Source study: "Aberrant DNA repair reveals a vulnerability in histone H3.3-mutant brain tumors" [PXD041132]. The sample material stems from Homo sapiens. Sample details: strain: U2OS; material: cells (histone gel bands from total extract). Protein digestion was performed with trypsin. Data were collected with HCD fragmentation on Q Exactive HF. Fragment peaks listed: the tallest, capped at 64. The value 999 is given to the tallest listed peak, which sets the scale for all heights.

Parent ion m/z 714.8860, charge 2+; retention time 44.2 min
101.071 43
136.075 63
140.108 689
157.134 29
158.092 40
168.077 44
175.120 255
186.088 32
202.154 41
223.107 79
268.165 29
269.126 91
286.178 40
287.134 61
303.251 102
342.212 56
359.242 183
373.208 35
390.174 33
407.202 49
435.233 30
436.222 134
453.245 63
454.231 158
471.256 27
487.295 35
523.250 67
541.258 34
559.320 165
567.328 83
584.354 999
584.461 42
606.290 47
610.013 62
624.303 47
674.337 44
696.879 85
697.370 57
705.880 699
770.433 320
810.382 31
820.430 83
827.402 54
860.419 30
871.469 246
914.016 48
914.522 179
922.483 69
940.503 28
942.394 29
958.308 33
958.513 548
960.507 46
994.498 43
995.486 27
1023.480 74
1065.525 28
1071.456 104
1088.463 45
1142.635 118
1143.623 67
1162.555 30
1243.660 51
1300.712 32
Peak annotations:
175.120 → y(1) +R
359.242 → y(2) +K[Propionyl]
487.295 → y(3) +Q
584.354 → y(4) +P
770.433 → y(5) +W
871.469 → y(6) +T
958.513 → y(7) +S
1142.635 → y(8) +K[Propionyl]
1243.660 → y(9) +T
1300.712 → y(10) +G
186.088 → b(2) +QG
287.134 → b(3) +T
471.256 → b(4) +K[Propionyl]
342.212 → y(2)-NH3
567.328 → y(4)-NH3
940.503 → y(7)-H2O
168.077 → b(2)-H2O
269.126 → b(3)-H2O
453.245 → b(4)-H2O
454.231 → b(4)-NH3
541.258 → b(5)-NH3
827.402 → b(7)-H2O
101.071 → a(1)
158.092 → a(2)
705.880 → parent-H2O++
268.165 → internal TK[Propionyl]-H2O
286.178 → internal TK[Propionyl]
373.208 → internal TK[Propionyl]S
Sequences that fit: {"QGTK[Propionyl]STWPQK[Propionyl]R": "very likely"}
Calculated monoisotopic mass: 1427.7521 Da
Precursor mass error: +3.7 ppm
Share of listed intensity explained: 61%